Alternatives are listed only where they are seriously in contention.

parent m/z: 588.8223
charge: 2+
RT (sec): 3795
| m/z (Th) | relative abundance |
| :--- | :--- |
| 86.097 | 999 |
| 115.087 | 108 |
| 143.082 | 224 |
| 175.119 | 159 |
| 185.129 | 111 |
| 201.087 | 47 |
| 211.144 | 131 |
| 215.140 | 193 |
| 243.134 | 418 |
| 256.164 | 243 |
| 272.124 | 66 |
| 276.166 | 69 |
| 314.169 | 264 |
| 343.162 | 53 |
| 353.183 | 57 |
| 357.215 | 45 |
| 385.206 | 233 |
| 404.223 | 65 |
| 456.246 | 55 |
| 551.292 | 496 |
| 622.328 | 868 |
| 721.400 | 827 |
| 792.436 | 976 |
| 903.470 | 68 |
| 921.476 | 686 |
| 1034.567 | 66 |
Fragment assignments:
- 175.119: y(1)
- 276.166: y(2)
- 404.223: y(3)
- 551.292: y(4)
- 622.328: y(5)
- 721.400: y(6)
- 792.436: y(7)
- 921.476: y(8)
- 1034.567: y(9)
- 143.082: b(2)
- 256.164: b(3)
- 385.206: b(4)
- 456.246: b(5)
- 903.470: y(8)-H2O
- 115.087: a(2)
- 357.215: a(4)
- 185.129: internal-AL
- 201.087: internal-EA
- 215.140: internal-LE-CO
- 243.134: internal-LE
- 314.169: internal-ALE
- 86.097: imm(L/I)
Sequence: AALEAVAFQTR, probability 99%
PTMs: none | Molecular formula: C52H85N15O16 | Calculated monoisotopic mass: 1175.6299 Da | Precursor error: +0.1 ppm | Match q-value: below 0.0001

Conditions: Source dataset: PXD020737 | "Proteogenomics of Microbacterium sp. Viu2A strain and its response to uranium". Sample species: Microbacterium sp. Sample details: strain: Viu2A. Cleaved with trypsin. MS/MS acquired on Q Exactive HF.